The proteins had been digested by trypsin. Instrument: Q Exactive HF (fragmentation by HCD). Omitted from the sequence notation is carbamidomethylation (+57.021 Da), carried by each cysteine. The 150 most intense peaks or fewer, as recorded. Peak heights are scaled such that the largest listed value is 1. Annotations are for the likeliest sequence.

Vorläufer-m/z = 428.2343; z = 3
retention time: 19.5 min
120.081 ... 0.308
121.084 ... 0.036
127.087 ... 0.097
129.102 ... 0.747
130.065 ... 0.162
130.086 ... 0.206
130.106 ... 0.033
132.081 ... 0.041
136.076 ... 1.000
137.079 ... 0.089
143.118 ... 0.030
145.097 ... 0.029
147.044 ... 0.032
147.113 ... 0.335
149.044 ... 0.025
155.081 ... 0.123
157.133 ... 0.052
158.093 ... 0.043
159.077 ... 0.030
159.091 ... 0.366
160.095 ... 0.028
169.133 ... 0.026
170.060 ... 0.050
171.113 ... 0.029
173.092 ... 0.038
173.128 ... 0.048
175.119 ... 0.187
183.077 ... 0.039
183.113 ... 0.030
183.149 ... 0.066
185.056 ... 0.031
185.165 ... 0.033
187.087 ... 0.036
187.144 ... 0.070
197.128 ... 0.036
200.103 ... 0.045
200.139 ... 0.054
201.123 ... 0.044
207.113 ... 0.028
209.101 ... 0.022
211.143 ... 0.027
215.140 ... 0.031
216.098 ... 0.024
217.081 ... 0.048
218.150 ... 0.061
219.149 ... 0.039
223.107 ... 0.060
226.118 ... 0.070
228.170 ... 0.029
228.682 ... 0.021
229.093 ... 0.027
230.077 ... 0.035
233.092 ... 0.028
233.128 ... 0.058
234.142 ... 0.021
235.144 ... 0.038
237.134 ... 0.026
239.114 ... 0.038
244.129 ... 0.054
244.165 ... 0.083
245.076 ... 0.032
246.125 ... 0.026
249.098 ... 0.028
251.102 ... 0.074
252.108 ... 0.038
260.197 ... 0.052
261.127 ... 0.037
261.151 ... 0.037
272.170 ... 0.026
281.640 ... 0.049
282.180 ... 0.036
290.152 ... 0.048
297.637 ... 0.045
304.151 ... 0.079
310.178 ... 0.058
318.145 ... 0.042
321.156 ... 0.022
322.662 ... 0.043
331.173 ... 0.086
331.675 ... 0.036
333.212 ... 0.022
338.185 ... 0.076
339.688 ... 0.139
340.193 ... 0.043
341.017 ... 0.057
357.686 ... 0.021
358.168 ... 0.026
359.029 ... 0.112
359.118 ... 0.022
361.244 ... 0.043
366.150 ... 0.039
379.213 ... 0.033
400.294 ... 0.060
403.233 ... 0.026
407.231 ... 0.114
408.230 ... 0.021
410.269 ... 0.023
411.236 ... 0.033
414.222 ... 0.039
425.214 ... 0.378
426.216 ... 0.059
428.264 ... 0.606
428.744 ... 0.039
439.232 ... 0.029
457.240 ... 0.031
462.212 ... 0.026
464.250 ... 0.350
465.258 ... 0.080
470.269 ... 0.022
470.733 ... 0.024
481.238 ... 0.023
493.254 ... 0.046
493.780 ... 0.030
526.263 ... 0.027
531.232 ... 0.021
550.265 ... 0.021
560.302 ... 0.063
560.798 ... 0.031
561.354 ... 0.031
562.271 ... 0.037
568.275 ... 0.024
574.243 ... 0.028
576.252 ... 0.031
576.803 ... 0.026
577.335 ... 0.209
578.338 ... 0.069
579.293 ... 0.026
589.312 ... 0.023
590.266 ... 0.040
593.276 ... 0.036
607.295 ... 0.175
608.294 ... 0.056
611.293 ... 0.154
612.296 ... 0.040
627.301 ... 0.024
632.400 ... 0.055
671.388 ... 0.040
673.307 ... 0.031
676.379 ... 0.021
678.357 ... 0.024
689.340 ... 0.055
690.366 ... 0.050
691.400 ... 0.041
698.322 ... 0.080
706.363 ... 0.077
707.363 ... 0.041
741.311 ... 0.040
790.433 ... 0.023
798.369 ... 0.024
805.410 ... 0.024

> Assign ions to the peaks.
| m/z | ion |
|---|---|
| 147.11 | y1 +K |
| 310.18 | y2 +Y |
| 407.23 | y3 +P |
| 464.25 | y4 +G |
| 577.34 | y5 +I |
| 379.21 | b3 +IQH |
| 493.25 | b4 +N |
| 607.30 | b5 +N |
| 304.15 | b5++ |
| 706.36 | b6 +V |
| 129.10 | y1-H2O |
| 130.09 | y1-NH3 |
| 590.27 | b5-NH3 |
| 689.34 | b6-NH3 |
| 465.26 | a4 |
| 318.15 | internal GPY |
| 366.15 | internal HNN |
| 136.08 | imm Y |
| 130.11 | y1-H2O 13C |
| 137.08 | imm Y 13C |
| 408.23 | y3 13C |
| 578.34 | y5 13C |
| 608.29 | b5 13C |
| 707.36 | b6 13C |

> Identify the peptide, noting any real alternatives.
IQHNNVIGPYK
P(correct): 99%
Another precursor seems to contribute: HTIESTFHVSK, 3+, precursor 429.22. Ions: b2 239.11, y3 333.21, y4 470.27, b4 481.24, b5 568.28